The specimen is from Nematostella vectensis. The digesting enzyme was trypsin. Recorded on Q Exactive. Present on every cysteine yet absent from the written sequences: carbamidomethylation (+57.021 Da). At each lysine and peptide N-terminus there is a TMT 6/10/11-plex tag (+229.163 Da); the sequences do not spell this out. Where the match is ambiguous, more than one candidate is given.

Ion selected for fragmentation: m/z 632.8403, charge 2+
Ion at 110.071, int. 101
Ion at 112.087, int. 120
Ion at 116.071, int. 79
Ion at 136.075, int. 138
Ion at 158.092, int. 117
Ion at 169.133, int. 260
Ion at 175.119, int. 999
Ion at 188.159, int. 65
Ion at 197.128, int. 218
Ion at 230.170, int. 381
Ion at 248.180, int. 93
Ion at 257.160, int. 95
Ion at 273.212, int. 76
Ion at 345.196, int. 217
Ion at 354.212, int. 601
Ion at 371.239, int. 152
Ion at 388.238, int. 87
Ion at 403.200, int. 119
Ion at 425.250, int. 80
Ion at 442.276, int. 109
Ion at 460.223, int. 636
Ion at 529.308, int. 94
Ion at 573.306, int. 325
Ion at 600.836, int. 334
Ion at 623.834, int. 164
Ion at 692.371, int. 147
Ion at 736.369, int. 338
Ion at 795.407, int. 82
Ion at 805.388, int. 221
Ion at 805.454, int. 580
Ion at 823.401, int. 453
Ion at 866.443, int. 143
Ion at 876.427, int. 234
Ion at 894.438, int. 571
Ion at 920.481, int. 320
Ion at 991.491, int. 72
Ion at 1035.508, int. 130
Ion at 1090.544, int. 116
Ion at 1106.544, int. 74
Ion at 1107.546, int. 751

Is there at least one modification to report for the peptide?
Nope.

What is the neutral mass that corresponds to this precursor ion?
1263.666 Da; that is (m/z − 1.00728) times 2.

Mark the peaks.
y1 (175.119); b2 (460.223); y3-NH3 (354.212); y7 (805.454); b6 (894.438); b5 (823.401); cleaved tag (230.170); b4 (736.369); b3 (573.306); y8 (920.481); int. PV-CO (169.133); b6-H2O (876.427); b5-H2O (805.388); int. PV (197.128); b1 (345.196); precursor-H2O++ (623.834); y3 (371.239); y6 (692.371); a6 (866.443); imm(Y) (136.075); imm(R-NH3) (112.087); y1-NH3 (158.092); y4 (442.276); y2-NH3 (257.160); y5 (529.308); a5 (795.407); y4-NH3 (425.250); b7 (991.491)

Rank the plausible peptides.
DDLYSAPVR, 0.99

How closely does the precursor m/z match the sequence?
Computed m/z 632.8404, giving -0.1 ppm error.

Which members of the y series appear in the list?
y1, y3, y4, y5, y6, y7 and y8.

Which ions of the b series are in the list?
b1, b2, b3, b4, b5, b6 and b7.